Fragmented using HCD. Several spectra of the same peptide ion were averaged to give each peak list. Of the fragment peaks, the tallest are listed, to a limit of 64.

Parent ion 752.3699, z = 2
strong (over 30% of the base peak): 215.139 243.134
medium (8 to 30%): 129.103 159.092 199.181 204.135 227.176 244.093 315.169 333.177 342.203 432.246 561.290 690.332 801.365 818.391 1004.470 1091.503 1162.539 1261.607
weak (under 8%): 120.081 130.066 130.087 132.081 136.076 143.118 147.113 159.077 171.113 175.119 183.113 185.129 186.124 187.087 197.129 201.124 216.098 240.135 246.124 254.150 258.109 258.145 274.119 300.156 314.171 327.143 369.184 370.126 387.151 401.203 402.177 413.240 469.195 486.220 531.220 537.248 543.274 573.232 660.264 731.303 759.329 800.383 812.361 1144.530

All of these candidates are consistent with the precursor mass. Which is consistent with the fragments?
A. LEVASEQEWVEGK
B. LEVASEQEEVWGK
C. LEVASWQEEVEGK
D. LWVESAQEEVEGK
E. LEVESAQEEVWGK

C, peptide LEVASWQEEVEGK.

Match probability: 0.99
Interpreted peaks:
129.103  y1-H2O
130.087  y1-NH3
143.118  VA-CO internal
147.113  y1
159.077  AS internal
159.092  imm. W
171.113  VA internal
186.124  y2-H2O
204.135  y2
215.139  a2
240.135  VAS-H2O internal
243.134  b2
246.124  SW-CO internal
258.109  QE internal
258.145  VAS internal
274.119  SW internal
300.156  EVA internal
315.169  y3-H2O
333.177  y3
342.203  b3
387.151  QEE internal
402.177  SWQ internal
413.240  b4
432.246  y4
486.220  QEEV internal
531.220  SWQE internal
537.248  y9-H2O 2+
543.274  y5-H2O
561.290  y5
573.232  WQEE internal
690.332  y6
800.383  y7-H2O
801.365  y7-NH3
818.391  y7
1004.470  y8
1091.503  y9
1144.530  y10-H2O
1162.539  y10
1261.607  y11